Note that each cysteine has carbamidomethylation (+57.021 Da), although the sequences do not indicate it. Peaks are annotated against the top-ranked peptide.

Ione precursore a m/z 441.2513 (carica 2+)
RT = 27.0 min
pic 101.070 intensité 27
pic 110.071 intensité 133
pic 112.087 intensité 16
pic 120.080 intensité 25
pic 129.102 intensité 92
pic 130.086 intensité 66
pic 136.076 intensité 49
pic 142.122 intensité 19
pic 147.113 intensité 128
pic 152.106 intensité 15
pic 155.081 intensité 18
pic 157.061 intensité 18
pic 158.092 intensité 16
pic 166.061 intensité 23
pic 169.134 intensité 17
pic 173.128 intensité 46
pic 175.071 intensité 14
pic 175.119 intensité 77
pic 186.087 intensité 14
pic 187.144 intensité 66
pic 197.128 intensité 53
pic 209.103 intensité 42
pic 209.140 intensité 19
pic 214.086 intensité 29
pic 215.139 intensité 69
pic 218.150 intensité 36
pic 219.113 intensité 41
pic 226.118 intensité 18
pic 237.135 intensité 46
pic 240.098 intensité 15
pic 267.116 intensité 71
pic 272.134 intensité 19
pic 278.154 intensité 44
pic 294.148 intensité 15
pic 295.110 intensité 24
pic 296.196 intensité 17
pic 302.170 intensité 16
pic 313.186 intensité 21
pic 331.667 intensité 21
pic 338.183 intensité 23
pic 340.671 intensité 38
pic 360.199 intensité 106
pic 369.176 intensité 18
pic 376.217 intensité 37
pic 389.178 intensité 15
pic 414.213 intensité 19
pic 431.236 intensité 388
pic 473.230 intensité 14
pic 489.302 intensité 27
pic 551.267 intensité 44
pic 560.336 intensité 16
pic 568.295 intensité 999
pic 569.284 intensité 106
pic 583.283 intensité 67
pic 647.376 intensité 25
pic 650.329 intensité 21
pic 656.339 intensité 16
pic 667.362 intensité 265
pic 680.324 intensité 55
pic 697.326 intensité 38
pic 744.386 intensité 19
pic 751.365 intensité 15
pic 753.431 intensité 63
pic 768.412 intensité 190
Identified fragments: y1+ +R = 175.119, y3+ +AN = 360.199, y4+ +A = 431.236, y5+ +H = 568.295, y6+ +V = 667.362, y7+ +T = 768.412, b2+ +LT = 215.139, y1-NH3+ = 158.092, y2-NH3+ = 272.134, y4-NH3+ = 414.213, y5-NH3+ = 551.267, b2-H2O+ = 197.128, b3-H2O+ = 296.196, a2+ = 187.144, int(AN) = 186.087, int(HA) = 209.103, int(VH-CO) = 209.140, int(VH) = 237.135, int(TVH) = 338.183, immonium H = 110.071, immonium R-NH3 = 112.087
Peptide: LTVHAANR (prob. 99%)
Mods: none | Precursor error: +0.2 ppm | Matched intensity: 64% | Bond coverage: 6 of 7 | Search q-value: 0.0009 | Protein match: acetyl-CoA C-acyltransferase (g.33211, A0A1B6GNW6) | Position in protein: 67-74 | Residues whose order the peaks leave open: A6-N7

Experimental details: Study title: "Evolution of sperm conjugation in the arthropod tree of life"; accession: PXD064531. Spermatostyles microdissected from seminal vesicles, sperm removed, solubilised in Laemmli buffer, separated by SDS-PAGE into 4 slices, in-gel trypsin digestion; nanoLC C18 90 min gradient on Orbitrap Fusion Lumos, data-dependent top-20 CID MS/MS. Recorded for this sample: organism: Cuerna striata; material: spermatostyles (pooled from several males); extract: SDS-PAGE gel slice, in-gel tryptic digest; fraction: gel slice 3. The peptides come from proteins digested with trypsin. The instrument in this experiment was Orbitrap Fusion Lumos.